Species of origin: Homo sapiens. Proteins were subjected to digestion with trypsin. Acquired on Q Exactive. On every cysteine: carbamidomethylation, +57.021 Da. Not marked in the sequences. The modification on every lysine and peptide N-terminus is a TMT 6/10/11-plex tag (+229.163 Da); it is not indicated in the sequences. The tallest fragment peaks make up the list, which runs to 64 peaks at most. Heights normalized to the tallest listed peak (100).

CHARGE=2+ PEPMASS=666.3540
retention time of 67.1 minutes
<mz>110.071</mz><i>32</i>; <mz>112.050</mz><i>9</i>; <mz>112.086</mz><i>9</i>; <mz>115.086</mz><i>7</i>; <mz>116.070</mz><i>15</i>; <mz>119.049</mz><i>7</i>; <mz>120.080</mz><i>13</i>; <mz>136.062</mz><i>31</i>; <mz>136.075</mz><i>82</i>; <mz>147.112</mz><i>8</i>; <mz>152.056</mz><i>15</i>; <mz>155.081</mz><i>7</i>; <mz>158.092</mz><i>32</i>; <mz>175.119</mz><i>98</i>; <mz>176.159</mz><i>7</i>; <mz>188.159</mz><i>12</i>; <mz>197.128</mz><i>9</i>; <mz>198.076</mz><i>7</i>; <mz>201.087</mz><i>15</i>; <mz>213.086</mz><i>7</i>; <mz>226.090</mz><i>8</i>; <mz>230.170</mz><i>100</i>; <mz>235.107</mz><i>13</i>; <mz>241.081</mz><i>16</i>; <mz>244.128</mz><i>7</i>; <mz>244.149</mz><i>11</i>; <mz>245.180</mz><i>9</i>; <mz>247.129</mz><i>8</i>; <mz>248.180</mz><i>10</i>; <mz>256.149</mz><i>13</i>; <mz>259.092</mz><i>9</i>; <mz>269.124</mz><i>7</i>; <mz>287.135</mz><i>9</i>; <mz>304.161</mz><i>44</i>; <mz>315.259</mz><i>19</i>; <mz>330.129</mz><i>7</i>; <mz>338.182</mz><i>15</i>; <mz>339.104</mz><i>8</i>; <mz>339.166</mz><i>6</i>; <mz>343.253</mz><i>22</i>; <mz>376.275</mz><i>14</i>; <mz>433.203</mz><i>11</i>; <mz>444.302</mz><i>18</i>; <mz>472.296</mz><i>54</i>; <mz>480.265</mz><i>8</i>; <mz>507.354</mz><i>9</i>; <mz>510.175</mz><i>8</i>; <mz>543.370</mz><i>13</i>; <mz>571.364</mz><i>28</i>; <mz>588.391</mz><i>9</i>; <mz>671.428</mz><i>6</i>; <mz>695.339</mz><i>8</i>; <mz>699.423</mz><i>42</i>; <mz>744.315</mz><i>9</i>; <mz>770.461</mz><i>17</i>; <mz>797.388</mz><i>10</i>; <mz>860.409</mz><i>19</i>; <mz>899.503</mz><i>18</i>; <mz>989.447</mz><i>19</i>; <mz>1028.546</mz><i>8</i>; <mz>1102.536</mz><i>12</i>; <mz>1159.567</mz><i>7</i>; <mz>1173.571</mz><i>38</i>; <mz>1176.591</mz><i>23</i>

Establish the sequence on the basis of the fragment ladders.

Taking the precursor at m/z 666.3540 with its charge of 2+, we get a neutral mass of 1330.693 Da.

Beginning at water plus a proton (19.018), read the y ions from the C-terminus:
y1 175.119: +156.101 = R
y2 304.161: +129.042 = E
y3 433.203: +129.042 = E
y ion 860.409: +427.206 = a gap (residues unknown)
y ion 989.447: +129.038 = E
Last y ion to MH+: 342.25 = L/I with the terminal +229.16

We read the b series from the N-terminus, starting from a proton (1.007):
b1 343.253: +342.246 = L/I with the terminal +229.16
b2 472.296: +129.043 = E
b3 571.364: +99.068 = V
b4 699.423: +128.059 = Q
b5 770.461: +71.038 = A
b6 899.503: +129.042 = E
b7 1028.546: +129.043 = E
Whole peptide (MH+, less water) minus the last b ion: 285.14 = possibly E + R, or V + W

The matched peptide is LEVQAEEER, calculated mass 1330.693 Da. The steps do not tell L from I, so the letters chosen there are not shown by the ladders.

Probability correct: 0.99
Annotation:
112.086	imm. R-NH3
158.092	y1-NH3
175.119	y1
201.087	int AE
230.170	cleaved tag
241.081	int EE-H2O
259.092	int EE
287.135	y2-NH3
304.161	y2
315.259	a1
330.129	int AEE
343.253	b1
433.203	y3
444.302	a2
472.296	b2
543.370	a3
571.364	b3
671.428	a4
699.423	b4
744.315	y6-NH3
770.461	b5
860.409	y7
899.503	b6
989.447	y8
1028.546	b7